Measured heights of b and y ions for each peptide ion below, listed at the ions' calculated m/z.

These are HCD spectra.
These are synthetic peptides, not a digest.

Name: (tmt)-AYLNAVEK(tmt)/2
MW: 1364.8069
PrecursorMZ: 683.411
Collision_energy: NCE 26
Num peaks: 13
301.2073 82 b1
376.2757 86 y1
464.2707 94 b2
505.3183 68 y2
577.3547 81 b3
604.3867 52 y3
691.3976 58 b4
762.4348 49 b5
789.4668 100 y5
861.5032 56 b6
902.5508 73 y6
990.5458 71 b7
1065.6141 82 y7

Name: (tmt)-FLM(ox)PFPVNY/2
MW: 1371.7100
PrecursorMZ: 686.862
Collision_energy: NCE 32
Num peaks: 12
182.0812 6 y1
296.1241 22 y2
377.2386 6 b1
490.3227 20 b2
492.2453 21 y4
637.3581 100 b3
734.4108 4 b4
736.3665 2 y6
881.4792 78 b5
978.5320 1 b6
1077.6005 17 b7
1191.6433 2 b8

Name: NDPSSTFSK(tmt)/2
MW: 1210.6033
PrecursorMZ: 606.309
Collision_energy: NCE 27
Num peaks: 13
230.0771 10 b2
327.1299 4 b3
376.2757 15 y1
414.1619 3 b4
463.3078 32 y2
491.7740 100 y7++
549.2875 4 y8++
610.3762 29 y3
711.4238 17 y4
749.3101 2 b7
798.4559 13 y5
885.4879 9 y6
982.5406 9 y7

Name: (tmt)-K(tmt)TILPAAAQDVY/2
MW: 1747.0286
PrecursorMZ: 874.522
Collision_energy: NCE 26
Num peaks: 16
182.0812 1 y1
524.2351 1 y4
541.8705 6 b6++
577.3891 12 b7++
587.4281 1 b1
612.9077 13 b8++
676.9370 16 b9++
734.4504 100 b10++
783.9846 35 b11++
801.5599 3 b3
834.3992 4 y8
914.6439 11 b4
1082.7338 2 b6
1153.7709 3 b7
1224.8080 4 b8
1352.8666 1 b9

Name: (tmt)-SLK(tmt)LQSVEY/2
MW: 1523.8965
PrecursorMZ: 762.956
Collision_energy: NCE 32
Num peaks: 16
182.0812 1 y1
311.1237 1 y2
317.2022 7 b1
430.2863 4 b2
450.8178 11 b4++
514.8470 43 b5++
558.3631 70 b6++
607.8973 51 b7++
672.4186 100 b8++
787.5442 7 b3
900.6282 5 b4
1028.6869 8 b5
1095.6248 5 y7
1115.7189 5 b6
1208.7089 5 y8
1214.7872 2 b7

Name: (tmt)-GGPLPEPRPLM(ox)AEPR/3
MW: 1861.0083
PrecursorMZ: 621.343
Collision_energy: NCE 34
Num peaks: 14
175.1190 8 y1
272.1717 100 y2
287.1917 3 b1
344.2131 6 b2
415.2155 1 y7++
517.3032 7 b8++
541.7924 54 y9++
554.3500 21 b4
651.4027 1 b5
695.8893 1 b11++
731.4079 3 b12++
780.4453 54 b6
795.9292 30 b13++
829.4236 4 y7

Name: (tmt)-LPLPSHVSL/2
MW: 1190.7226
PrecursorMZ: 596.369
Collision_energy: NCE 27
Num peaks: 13
110.0706 10 Imm-H
219.1339 3 y2
318.2024 2 y3
343.2543 9 b1
437.7710 100 b6++
455.2613 4 y4
487.3052 99 b7++
530.8213 46 b8++
553.3911 12 b3
639.3461 7 y6
737.4759 15 b5
849.4828 6 y8
874.5348 7 b6

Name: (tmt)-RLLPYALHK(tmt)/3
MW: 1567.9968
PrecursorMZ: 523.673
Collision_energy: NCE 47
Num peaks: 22
193.6393 28 b1++
250.1813 8 b2++
257.1710 45 y2++
306.7234 10 b3++
313.7130 2 y3++
355.2498 32 b4++
376.2757 100 y1
386.2713 24 b1
436.7814 21 b5++
472.3000 9 b6++
499.3554 7 b2
513.3347 49 y2
528.8420 2 b7++
612.4395 8 b3
626.4187 9 y3
697.4558 5 y4
709.4922 2 b4
860.5192 2 y5
872.5555 11 b5
943.5927 8 b6
957.5719 2 y6
1056.6768 1 b7

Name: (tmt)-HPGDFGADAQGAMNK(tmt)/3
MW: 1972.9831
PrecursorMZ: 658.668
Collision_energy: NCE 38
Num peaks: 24
261.1553 6 b3++
311.1832 2 y3++
318.6688 32 b4++
367.2291 86 b1
376.2757 28 y1
392.2030 14 b5++
420.7137 56 b6++
456.2323 17 b7++
490.3187 53 y2
513.7457 100 b8++
521.3033 4 b3
549.2643 15 b9++
613.2936 5 b10++
621.3591 43 y3
636.3303 32 b4
641.8043 8 b11++
692.3962 16 y4
749.4177 48 y5
783.3987 7 b5
840.4202 9 b6
877.4763 9 y6
911.4573 5 b7
1026.4843 18 b8
1097.5214 8 b9

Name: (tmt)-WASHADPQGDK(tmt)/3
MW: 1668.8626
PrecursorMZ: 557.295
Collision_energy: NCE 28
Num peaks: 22
338.6950 1 y4++
356.1924 13 b4++
376.2757 7 y1
387.2214 81 y5++
391.7110 9 b5++
444.7349 8 y6++
449.2245 100 b6++
480.2534 2 y7++
487.2866 1 b2
491.3027 4 y2
497.7508 5 b7++
548.3242 23 y3
561.7802 12 b8++
574.3187 4 b3
590.2908 2 b9++
676.3827 7 y4
711.3776 5 b4
773.4355 40 y5
782.4147 5 b5
888.4624 5 y6
897.4417 29 b6
959.4995 2 y7

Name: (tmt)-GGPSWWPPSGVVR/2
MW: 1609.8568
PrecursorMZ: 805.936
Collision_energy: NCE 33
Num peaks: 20
175.1190 34 y1
274.1874 3 y2
287.1917 13 b1
344.2131 21 b2
430.2773 5 y4
441.2659 3 b3
517.3093 3 y5
528.2979 15 b4
614.3621 11 y6
711.4148 100 y7
714.3773 56 b5
897.4941 28 y8
900.4565 71 b6
1083.5735 7 y9
1170.6055 3 y10
1238.6156 2 b10
1267.6582 9 y11
1324.6797 8 y12
1337.6840 3 b11
1436.7524 10 b12